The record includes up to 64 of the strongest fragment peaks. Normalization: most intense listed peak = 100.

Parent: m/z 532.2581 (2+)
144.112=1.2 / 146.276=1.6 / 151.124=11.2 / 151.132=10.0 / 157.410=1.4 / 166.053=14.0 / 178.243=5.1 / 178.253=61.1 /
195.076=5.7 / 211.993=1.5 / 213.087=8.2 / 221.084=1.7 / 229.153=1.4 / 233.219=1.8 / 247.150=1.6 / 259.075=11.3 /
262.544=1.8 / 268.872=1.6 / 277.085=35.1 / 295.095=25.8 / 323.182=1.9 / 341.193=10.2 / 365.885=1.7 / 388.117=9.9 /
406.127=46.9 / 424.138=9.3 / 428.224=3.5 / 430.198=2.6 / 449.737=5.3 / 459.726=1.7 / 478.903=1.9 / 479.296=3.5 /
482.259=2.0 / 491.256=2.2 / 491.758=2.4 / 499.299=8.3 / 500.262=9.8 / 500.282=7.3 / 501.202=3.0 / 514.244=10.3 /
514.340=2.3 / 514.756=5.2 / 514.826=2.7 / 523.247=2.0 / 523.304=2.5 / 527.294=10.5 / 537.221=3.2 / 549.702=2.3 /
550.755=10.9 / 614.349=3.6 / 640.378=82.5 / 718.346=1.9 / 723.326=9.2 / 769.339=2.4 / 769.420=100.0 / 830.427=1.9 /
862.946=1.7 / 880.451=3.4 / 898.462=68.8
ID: SPRSVLEEM[Oxidation] (secure, 99%)
PTMs: oxidation on M9 | Formula: C43H74N12O17S | Precursor error: +0.1 ppm | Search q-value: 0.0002 | Source protein: AP-1 complex subunit sigma-1A (AP1S1, P61966) | Residues: 147-155 | Observed mass: 1062.502 Da | Order not fixed by the main ion series: S1-R3
Matched peaks:
166.053,y1
277.085,y2-H2O
295.095,y2
323.182,b3-H2O
341.193,b3
406.127,y3-H2O
424.138,y3
428.224,b4
449.737,b8^2
499.299,a5
500.262,precursor-CH4SO^2
523.247,precursor-H2O^2
527.294,b5
537.221,y4
640.378,b6
723.326,y6
769.420,b7
880.451,b8-H2O
898.462,b8

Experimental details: The sample derives from Homo sapiens. Sample conditions: strain: JY cell line. No protease digestion was performed before the peptides were measured. Frag. method: CID.